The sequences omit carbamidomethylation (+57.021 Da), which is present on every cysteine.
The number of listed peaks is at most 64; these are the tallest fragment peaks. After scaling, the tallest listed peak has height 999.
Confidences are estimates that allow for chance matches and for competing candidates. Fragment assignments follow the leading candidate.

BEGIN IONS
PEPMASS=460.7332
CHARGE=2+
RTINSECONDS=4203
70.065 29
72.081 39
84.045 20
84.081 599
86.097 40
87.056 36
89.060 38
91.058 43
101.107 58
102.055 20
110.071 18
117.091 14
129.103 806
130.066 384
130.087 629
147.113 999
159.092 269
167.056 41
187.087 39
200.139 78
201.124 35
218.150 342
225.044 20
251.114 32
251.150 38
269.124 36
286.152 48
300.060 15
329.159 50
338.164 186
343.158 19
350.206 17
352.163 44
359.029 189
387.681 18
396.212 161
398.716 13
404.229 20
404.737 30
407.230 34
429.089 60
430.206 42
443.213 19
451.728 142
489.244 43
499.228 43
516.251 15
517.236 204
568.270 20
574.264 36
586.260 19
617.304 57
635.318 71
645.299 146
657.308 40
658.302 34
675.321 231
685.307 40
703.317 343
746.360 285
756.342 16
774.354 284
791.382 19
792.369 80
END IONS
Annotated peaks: 84.045 = imm. E-H2O; 84.081 = imm. K-NH3; 101.107 = imm. K; 102.055 = a(1); 129.103 = y(1)-H2O; 130.087 = y(1)-NH3; 147.113 = y(1); 159.092 = imm. W; 200.139 = y(2)-H2O; 201.124 = y(2)-NH3; 218.150 = y(2); 269.124 = b(2)-NH3; 286.152 = b(2); 343.158 = b(6)-H2O²⁺; 352.163 = b(6)²⁺; 387.681 = b(7)²⁺; 396.212 = y(7)²⁺; 404.229 = y(3); 430.206 = b(4); 451.728 = parent-H2O²⁺; 489.244 = a(5); 499.228 = b(5)-H2O; 517.236 = b(5); 617.304 = y(6)-H2O; 635.318 = y(6); 675.321 = a(6); 685.307 = b(6)-H2O; 703.317 = b(6); 746.360 = a(7); 756.342 = b(7)-H2O; 774.354 = b(7)
Possible identities:
1. ERGSSWAK	99%
Mods: none
Chemical formula: C39H61N13O13
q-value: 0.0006
Stretches of unproven order: G3-S4

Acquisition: Sample details: organism: Helicobacter pylori. Digestion enzyme: trypsin.